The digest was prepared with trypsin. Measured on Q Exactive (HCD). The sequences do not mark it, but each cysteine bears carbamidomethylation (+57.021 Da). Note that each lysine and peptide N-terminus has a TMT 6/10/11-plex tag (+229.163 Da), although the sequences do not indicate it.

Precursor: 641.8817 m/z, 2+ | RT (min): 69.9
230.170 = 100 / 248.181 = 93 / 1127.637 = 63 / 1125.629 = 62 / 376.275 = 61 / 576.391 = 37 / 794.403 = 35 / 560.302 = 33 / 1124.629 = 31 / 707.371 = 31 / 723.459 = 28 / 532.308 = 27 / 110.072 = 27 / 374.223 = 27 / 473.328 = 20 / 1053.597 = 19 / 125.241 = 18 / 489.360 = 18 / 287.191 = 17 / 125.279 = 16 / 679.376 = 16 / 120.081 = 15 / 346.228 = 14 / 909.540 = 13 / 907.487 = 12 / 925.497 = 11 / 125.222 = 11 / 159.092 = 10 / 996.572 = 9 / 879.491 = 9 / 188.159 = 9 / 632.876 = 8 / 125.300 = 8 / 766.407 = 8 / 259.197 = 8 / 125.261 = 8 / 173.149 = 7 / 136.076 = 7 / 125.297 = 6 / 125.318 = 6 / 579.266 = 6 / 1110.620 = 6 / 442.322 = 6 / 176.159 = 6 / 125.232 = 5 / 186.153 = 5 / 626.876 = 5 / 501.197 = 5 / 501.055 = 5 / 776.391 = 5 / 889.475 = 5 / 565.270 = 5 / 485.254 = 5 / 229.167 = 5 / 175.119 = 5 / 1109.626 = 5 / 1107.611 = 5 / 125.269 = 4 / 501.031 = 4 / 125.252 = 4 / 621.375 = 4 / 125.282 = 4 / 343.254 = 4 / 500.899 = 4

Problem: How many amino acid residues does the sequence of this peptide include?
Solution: 7 residues in total.

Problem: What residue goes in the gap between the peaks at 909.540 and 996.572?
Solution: gap=87.032; residue=serine (S); residue mass=87.032

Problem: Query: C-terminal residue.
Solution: That is lysine (K).

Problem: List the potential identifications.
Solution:
1) GSWFSLK, 99%

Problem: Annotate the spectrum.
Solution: imm F at 120.081, imm W at 159.092, intact tag at 230.170, a1 at 259.197, b1 at 287.191, a2 at 346.228, b2 at 374.223, y1 at 376.275, y2 at 489.360, a3 at 532.308, b3 at 560.302, y3 at 576.391, parent-H2O 2+ at 632.876, a4 at 679.376, b4 at 707.371, y4 at 723.459, a5 at 766.407, b5-H2O at 776.391, b5 at 794.403, a6 at 879.491, b6-H2O at 889.475, b6 at 907.487, y5 at 909.540, y6 at 996.572

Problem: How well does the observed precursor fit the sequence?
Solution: Referenced to the computed m/z of 641.8816, the error is +0.1 ppm.

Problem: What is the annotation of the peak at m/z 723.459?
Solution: You are looking at y4 at m/z 723.459, which corresponds to the last 4 residues (FSLK), charge 1+.

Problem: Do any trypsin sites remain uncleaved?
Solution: The peptide contains none.